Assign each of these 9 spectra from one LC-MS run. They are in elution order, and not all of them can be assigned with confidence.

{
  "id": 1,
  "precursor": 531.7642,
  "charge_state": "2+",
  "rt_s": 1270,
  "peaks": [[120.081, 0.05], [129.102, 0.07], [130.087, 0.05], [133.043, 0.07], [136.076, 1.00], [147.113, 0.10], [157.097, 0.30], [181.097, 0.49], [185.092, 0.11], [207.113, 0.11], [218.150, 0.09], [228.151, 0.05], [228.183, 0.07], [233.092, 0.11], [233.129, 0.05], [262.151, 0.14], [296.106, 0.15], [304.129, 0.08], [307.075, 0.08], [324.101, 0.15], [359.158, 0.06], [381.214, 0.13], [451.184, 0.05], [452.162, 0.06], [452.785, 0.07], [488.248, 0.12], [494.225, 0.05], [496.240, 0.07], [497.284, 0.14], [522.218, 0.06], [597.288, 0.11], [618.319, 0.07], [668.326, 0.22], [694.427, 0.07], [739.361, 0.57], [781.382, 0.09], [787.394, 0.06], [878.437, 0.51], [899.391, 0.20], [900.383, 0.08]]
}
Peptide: SPPYQLDSR, probability 0.99
Modified residues: none | Elemental formula: C46H71N13O16 | Bond coverage: 5 of 8 | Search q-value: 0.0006 | Protein match: Basal cell adhesion molecule (BCAM, A0A9L0SUV9) | Residues the ladder does not order: Q5-D7, S8-R9
Fragment assignments: [(136.076, "imm. Y"), (878.437, "y7"), (157.097, "a2"), (262.151, "y2"), (488.248, "y8^2"), (185.092, "b2"), (781.382, "y6"), (618.319, "y5")]
Likely also present: YC[Carbamidomethyl]AATDYAK [z=2] - y1 147.113, y2 218.150, b2 324.101, y3 381.214, y4 496.240, y5 597.288, y6 668.326, y7 739.361, y8 899.391

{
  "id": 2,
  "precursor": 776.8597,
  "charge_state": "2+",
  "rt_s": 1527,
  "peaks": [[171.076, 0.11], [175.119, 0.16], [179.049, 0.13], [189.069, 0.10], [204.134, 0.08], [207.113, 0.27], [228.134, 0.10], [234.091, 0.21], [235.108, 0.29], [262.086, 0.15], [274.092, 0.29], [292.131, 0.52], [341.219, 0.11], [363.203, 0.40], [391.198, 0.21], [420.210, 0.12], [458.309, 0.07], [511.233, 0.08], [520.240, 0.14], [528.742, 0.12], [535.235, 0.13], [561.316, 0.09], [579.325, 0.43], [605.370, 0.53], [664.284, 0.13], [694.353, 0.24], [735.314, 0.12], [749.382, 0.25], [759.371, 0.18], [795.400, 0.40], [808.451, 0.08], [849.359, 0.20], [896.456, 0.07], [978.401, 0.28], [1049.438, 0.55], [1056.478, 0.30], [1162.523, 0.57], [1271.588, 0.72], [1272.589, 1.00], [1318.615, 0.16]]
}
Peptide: YAGVLAENAEDSEGK, probability 0.99
Modified residues: none | Elemental formula: C65H101N17O27 | Bond coverage: 11 of 14 | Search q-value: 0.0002 | Residues the ladder does not order: Y1-A2, S12-E13, G14-K15
Fragment assignments: [(1162.523, "y11"), (1049.438, "y10"), (292.131, "b3"), (363.203, "a4"), (235.108, "b2"), (978.401, "y9"), (207.113, "a2"), (391.198, "b4"), (849.359, "y8"), (1318.615, "y13"), (664.284, "y6"), (535.235, "y5"), (420.210, "y4"), (735.314, "y7"), (341.219, "internal AGVL"), (228.134, "internal AGV"), (204.134, "y2")]

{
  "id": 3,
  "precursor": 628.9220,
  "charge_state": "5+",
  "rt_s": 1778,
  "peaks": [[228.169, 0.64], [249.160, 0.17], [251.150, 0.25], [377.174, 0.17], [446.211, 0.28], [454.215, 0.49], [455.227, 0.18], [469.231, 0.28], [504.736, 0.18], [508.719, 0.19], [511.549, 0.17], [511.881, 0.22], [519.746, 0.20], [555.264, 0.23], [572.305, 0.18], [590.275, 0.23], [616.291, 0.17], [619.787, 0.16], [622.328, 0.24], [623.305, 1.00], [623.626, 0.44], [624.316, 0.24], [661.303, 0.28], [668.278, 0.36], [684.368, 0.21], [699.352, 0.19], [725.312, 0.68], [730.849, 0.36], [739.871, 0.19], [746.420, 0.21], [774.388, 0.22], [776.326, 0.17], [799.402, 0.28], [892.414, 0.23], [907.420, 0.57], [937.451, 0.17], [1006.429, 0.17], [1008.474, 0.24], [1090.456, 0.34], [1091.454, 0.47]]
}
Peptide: ALSDHHIYLEGTLLKPNMVTPGHAC[Carbamidomethyl]THK, probability 0.90
Modified residues: carbamidomethylation on C25 | Elemental formula: C138H218N40O40S2 | Bond coverage: 8 of 27 | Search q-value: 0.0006 | Protein match: Fructose-bisphosphate aldolase (ALDOA, A0A3Q2L254) | Residues the ladder does not order: A1-H6, L9-N17, M18-V19, P21-G22, A24-K28
Fragment assignments: [(907.420, "y8"), (454.215, "y8^2"), (661.303, "b6"), (469.231, "b8^2"), (1008.474, "y9"), (774.388, "b7"), (504.736, "y9^2"), (616.291, "y5"), (937.451, "b8"), (377.174, "y6^2"), (619.787, "y11^2")]

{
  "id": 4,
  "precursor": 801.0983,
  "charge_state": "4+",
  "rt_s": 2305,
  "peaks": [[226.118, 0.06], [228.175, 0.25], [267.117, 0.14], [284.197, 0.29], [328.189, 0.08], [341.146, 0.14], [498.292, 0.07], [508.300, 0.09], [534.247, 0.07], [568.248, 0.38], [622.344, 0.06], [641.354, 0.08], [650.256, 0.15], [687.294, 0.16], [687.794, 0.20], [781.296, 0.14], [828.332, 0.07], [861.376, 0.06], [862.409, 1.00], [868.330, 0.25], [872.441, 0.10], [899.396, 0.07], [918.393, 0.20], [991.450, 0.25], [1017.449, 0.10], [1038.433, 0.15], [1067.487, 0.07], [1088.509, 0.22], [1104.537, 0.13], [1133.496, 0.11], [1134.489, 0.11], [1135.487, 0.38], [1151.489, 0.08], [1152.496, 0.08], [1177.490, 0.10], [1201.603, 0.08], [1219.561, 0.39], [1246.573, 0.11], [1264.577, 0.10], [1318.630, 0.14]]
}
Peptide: FFSQSC[Carbamidomethyl]APGADPQSSLC[Carbamidomethyl]ALC[Carbamidomethyl]VGNNENENK, probability 0.60
Fragment assignments: [(918.393, "y8"), (1017.449, "y9"), (1177.490, "y10"), (828.332, "b7"), (861.376, "y7")]
Likely also present: MYSVNGHAFGSLPGLSMC[Carbamidomethyl]AEDR [z=3] - y5 650.256, y6 781.296, y7 868.330, y9 1038.433, y10 1135.487, b11 1151.489, b12 1264.577

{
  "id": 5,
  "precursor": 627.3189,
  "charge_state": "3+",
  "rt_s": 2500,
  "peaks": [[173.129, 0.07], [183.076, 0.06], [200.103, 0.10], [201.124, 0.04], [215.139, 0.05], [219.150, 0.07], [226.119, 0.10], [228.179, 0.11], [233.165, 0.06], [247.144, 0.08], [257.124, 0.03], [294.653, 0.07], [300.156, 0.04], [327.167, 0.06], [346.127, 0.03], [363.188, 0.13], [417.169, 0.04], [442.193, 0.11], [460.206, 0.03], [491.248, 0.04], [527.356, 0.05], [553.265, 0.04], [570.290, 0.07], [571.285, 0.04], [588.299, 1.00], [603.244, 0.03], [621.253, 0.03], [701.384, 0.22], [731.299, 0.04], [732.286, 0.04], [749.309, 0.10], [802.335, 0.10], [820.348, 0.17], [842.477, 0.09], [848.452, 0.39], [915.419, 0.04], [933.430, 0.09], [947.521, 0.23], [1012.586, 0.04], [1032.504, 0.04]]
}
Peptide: AQGFTEDAIVFLPQTDK, probability 0.99
Modified residues: none | Elemental formula: C85H130N20O28 | Bond coverage: 10 of 16 | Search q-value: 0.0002 | Protein match: Prostaglandin-H2 D-isomerase (PTGDS, O97921) | Residues the ladder does not order: A1-Q2, F4-D7, T15-K17
Fragment assignments: [(588.299, "y5"), (848.452, "y7"), (947.521, "y8"), (701.384, "y6"), (820.348, "b8"), (363.188, "y3"), (442.193, "internal PQTD"), (226.119, "internal PQ"), (749.309, "b7"), (200.103, "b2"), (802.335, "b8-H2O"), (933.430, "b9"), (247.144, "internal VF"), (570.290, "y5-H2O"), (294.653, "y5^2"), (219.150, "internal VF-CO"), (327.167, "internal PQT"), (183.076, "b2-NH3"), (915.419, "b9-H2O"), (491.248, "y4"), (1032.504, "b10"), (732.286, "b7-NH3"), (731.299, "b7-H2O"), (346.127, "internal TED"), (257.124, "b3")]
Likely also present: ELGIWEPLAVK [z=2] - b3 300.156, y5 527.356, y7 842.477, y9 1012.586

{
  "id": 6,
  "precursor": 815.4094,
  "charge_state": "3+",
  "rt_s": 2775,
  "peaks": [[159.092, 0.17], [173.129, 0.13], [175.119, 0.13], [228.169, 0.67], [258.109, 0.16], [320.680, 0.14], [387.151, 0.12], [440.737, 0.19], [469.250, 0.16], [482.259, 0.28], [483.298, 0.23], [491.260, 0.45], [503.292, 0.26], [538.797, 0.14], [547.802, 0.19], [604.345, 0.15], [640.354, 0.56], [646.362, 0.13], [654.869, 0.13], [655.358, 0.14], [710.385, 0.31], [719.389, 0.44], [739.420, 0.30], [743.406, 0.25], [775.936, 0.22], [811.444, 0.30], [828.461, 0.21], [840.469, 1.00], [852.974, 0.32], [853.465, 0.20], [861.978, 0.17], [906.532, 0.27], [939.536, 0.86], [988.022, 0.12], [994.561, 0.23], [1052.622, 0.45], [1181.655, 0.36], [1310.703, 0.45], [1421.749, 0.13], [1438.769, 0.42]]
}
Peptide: GPEDAPDTGYLWHVPLTFITSK, probability 0.60
Fragment assignments: [(1310.703, "y11-H2O"), (906.532, "y8"), (159.092, "y3-H2O^2"), (988.022, "y17^2")]

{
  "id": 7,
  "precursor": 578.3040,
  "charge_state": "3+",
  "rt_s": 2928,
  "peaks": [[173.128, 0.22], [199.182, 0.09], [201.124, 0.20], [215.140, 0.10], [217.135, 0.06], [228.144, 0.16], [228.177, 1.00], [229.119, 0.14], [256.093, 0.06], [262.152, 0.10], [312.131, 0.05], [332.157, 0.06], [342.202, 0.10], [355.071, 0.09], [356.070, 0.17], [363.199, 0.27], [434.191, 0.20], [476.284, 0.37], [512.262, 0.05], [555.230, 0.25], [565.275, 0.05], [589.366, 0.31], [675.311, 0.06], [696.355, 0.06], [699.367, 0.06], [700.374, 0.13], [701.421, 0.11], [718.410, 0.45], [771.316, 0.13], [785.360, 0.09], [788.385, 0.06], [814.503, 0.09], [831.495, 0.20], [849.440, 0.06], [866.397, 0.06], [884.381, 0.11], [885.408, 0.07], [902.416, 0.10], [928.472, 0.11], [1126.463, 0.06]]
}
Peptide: GLGTDEDTLIEILTSR, probability 0.90
Modified residues: none | Elemental formula: C73H125N19O29 | Bond coverage: 6 of 15 | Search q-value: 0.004 | Residues the ladder does not order: G1-L9, S15-R16
Fragment assignments: [(718.410, "y6"), (476.284, "y4"), (589.366, "y5"), (363.199, "y3"), (831.495, "y7"), (771.316, "b8-H2O"), (262.152, "y2"), (902.416, "b9")]

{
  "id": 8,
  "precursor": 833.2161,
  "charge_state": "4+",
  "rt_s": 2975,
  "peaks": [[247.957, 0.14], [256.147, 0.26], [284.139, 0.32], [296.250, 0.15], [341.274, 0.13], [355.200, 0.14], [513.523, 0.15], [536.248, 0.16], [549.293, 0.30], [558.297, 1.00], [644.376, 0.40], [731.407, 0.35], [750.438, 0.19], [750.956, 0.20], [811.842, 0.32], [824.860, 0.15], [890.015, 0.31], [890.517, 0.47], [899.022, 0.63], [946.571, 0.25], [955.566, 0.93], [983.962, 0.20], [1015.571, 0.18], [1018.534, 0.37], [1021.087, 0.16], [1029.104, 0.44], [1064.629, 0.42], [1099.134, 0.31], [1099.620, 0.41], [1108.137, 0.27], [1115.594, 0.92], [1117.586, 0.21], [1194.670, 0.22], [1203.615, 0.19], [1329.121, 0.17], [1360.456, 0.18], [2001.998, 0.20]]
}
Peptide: IPLIHQALELSQRPISLFASPWTSPTWLK, probability 0.90
Modified residues: none | Elemental formula: C158H245N39O40 | Bond coverage: 8 of 28 | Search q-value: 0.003 | Protein match: Glucosylceramidase (GBA1, F6WDY8) | Residues the ladder does not order: I1-R13, P14-S16, A19-S20, W22-T23, P25-K29
Fragment assignments: [(558.297, "y9^2"), (955.566, "b17^2"), (1115.594, "y9"), (899.022, "b16^2"), (890.517, "b16-NH3^2"), (1029.104, "b18^2"), (1099.620, "b20-NH3^2"), (644.376, "y5"), (1018.534, "y8"), (731.407, "y6"), (284.139, "internal PW"), (1099.134, "b20-H2O^2"), (890.015, "b16-H2O^2"), (549.293, "y9-H2O^2"), (1108.137, "b20^2"), (256.147, "internal PW-CO"), (750.438, "b13^2")]

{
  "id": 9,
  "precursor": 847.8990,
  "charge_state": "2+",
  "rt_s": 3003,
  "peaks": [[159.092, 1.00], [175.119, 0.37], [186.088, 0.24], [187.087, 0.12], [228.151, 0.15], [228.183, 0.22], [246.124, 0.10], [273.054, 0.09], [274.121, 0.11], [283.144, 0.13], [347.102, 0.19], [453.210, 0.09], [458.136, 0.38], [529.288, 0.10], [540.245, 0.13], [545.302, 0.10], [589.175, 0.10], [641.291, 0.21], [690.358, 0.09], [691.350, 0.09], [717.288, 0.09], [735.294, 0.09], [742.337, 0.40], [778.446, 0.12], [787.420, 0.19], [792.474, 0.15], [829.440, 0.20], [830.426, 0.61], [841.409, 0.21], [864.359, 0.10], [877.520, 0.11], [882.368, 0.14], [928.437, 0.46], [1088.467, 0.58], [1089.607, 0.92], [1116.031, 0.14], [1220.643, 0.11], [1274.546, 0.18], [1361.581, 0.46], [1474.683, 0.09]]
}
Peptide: C[Carbamidomethyl]EGQMPDVTFELLR, probability 0.90
Modified residues: carbamidomethylation on C1 | Elemental formula: C72H115N19O24S2 | Bond coverage: 6 of 13 | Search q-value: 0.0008 | Protein match: Alpha-1-B glycoprotein (A1BG, F6VJR6) | Residues the ladder does not order: C1-G3, P6-D7, T9-L13
Fragment assignments: [(1089.607, "y9"), (458.136, "b4-NH3"), (175.119, "y1"), (347.102, "b3"), (778.446, "y6"), (1220.643, "y10"), (877.520, "y7"), (545.302, "y9^2"), (589.175, "b5-NH3")]
Likely also present: C[Carbamidomethyl]TTDGSLFWISWC[Carbamidomethyl]SVTTSYDR [z=3] - y3 453.210, y4 540.245, y5 641.291, y6 742.337, y7 841.409, b8 882.368, y8 928.437, y9 1088.467, y10 1274.546, y11 1361.581

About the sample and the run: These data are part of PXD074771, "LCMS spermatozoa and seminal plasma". The origin of the sample is Equus caballus. Paired proteomic comparison of seminal plasma and spermatozoa fractions obtained from the same ejaculates of adult stallions. The aim is to compare abundance-based functional specialization between the two semen compartments. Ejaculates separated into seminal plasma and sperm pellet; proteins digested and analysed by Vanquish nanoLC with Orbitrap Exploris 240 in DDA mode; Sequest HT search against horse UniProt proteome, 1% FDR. Cleavage enzyme: trypsin. Fragmented by HCD.